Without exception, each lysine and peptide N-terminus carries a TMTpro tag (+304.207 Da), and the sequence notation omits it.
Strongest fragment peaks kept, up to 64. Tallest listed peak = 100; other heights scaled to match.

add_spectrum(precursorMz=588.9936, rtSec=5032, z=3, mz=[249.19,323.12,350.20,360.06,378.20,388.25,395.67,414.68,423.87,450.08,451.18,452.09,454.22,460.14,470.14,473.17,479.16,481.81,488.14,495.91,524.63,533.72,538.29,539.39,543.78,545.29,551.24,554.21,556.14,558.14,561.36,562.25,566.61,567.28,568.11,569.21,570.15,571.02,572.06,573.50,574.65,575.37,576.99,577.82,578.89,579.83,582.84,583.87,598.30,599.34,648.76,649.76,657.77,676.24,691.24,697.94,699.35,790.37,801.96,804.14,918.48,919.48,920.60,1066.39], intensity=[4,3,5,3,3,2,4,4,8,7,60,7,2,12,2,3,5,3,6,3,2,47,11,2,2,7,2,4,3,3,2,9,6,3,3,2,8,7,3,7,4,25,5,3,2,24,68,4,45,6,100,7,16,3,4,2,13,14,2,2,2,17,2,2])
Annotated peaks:
- y1+, 451.18
- y2+, 598.30
- y3+, 699.35
- y3++, 350.20
- y4++, 423.87
- y5++, 488.14
- y6++, 538.29
- y7++, 573.50
- b4+, 691.24
- b5+, 790.37
- b5++, 395.67
- b6+, 919.48
- b6++, 460.14
- b7+, 1066.39
- b7++, 533.72
- b2-H2O+, 473.17
- b8-H2O++, 575.37
- b9-H2O++, 648.76
- prec-H2O+++, 582.84
- y1+ isotope, 452.09
- y2+ isotope, 599.34
- b6+ isotope, 920.60
Proposed peptide: EGEAVEFTFK (confident)
Modified residues: only the fixed ones; Formula: C69[13C]14H127N13[15N]4O24; Calculated monoisotopic mass: 1763.9591 Da; Precursor error: -0.1 ppm; Share of listed intensity explained: 72%; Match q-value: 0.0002; Protein match: Protein lin-28 homolog A (Lin28a, Q8K3Y3); Location: 89-98; Organism: Mus musculus

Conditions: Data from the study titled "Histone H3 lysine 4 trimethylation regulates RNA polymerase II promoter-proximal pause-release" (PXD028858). The sample analysed here came from Mus musculus. Sample conditions: strain: E14 embryonic stem cells, DPY30-mAID; material: cells; extract: immunoprecipitate; mixed conditions: vehicle (DMSO) 0 h and auxin 8 h; anti-RNA polymerase II and IgG control pull-downs. Cleavage enzyme: trypsin. Instrument = Orbitrap Fusion Lumos; fragmentation = CID. Low-resolution MS/MS; allow 0.5 m/z on fragment masses.